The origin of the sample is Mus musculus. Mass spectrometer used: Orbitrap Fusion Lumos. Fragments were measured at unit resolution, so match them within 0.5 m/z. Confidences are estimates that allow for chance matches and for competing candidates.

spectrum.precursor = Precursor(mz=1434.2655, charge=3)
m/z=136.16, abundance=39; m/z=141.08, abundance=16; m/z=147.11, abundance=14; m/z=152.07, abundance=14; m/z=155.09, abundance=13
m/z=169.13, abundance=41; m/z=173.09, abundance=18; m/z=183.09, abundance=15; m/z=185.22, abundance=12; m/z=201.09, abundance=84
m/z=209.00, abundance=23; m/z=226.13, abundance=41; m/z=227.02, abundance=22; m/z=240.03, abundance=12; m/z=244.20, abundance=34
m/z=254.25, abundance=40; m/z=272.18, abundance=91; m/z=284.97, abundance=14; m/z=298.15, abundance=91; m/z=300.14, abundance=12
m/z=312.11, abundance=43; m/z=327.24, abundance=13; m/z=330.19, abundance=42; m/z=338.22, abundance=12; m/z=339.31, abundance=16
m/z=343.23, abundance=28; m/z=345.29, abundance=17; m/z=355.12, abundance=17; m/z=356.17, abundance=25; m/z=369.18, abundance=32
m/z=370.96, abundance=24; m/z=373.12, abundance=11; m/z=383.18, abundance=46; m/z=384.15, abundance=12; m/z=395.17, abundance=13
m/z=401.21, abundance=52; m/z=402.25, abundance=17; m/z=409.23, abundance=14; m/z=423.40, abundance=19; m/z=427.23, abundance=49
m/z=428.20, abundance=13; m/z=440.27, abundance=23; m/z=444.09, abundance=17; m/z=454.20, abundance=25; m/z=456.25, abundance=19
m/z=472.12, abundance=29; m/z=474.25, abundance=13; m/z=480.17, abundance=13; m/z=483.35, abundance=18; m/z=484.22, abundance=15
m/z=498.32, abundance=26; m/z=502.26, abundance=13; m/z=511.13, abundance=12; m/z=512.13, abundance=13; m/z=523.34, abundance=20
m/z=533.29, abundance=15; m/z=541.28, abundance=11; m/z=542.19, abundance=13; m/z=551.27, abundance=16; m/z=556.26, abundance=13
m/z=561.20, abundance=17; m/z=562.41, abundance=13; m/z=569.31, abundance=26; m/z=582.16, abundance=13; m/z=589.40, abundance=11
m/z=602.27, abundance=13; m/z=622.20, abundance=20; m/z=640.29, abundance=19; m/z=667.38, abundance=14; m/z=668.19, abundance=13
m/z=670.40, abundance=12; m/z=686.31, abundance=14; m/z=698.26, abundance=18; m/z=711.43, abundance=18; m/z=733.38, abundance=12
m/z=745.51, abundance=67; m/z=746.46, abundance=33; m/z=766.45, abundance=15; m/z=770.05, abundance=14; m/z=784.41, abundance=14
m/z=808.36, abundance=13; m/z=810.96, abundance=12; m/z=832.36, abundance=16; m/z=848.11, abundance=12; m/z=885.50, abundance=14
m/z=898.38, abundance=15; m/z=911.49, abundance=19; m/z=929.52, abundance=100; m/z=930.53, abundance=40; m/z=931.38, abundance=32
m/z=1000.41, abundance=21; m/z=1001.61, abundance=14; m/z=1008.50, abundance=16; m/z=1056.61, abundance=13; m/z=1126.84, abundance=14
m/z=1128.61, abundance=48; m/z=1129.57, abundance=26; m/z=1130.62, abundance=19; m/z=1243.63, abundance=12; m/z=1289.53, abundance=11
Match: unassigned